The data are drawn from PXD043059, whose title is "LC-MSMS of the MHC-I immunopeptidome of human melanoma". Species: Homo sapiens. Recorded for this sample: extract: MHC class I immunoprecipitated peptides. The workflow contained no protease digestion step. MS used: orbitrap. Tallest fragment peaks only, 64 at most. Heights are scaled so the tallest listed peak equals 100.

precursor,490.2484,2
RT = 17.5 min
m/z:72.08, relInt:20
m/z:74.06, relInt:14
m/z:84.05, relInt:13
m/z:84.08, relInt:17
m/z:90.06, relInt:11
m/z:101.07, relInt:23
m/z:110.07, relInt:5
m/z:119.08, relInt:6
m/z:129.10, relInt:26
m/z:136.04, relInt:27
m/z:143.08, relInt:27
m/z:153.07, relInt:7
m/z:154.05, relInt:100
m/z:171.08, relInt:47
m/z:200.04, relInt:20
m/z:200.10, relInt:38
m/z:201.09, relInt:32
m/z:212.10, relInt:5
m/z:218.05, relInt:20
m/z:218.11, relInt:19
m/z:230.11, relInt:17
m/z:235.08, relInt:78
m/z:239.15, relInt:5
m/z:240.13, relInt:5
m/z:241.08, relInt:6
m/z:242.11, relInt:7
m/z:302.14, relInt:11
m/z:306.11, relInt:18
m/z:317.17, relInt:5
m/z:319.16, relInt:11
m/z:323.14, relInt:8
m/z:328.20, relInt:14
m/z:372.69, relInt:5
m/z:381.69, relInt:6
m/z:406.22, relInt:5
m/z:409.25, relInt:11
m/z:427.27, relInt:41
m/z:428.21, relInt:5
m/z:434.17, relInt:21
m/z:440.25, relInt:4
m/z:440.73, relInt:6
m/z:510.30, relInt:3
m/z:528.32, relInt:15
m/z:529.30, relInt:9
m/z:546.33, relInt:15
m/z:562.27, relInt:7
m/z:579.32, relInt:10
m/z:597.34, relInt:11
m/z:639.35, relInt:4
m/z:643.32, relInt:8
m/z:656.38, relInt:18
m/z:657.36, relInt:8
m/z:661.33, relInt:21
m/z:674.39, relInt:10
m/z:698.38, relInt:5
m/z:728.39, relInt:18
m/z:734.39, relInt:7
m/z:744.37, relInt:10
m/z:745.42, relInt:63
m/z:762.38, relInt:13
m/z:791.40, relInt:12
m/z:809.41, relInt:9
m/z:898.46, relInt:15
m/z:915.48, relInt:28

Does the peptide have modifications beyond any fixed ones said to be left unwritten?
Yep: oxidation on M2.

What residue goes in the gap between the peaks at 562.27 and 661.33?
Difference 99.06, in line with valine (V) (residue mass 99.07).

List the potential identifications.
SM[+15.9949]AQKVTQA (very strong)

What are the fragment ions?
- y(1), 90.06
- y(2), 218.11
- y(3), 319.16
- y(5), 546.33
- y(6), 674.39
- y(7), 745.42
- b(2), 235.08
- b(3), 306.11
- b(4), 434.17
- b(5), 562.27
- b(6), 661.33
- b(7), 762.38
- b(7) 2+, 381.69
- y(2)-H2O, 200.10
- y(2)-NH3, 201.09
- y(3)-NH3, 302.14
- y(5)-H2O, 528.32
- y(5)-NH3, 529.30
- y(6)-H2O, 656.38
- y(6)-NH3, 657.36
- y(7)-NH3, 728.39
- b(2)-CH4SO, 171.08
- b(3)-CH4SO, 242.11
- b(6)-CH4SO, 597.34
- b(6)-H2O, 643.32
- b(7)-CH4SO, 698.38
- b(7)-H2O, 744.37
- b(7)-H2O 2+, 372.69
- a(7), 734.39
- TQ-H2O internal, 212.10
- TQ internal, 230.11
- AQK internal, 328.20
- AQKV internal, 427.27
- Imm-V, 72.08
- Imm-T, 74.06
- Imm-Q-NH3, 84.05
- Imm-K-NH3, 84.08
- Imm-Q, 101.07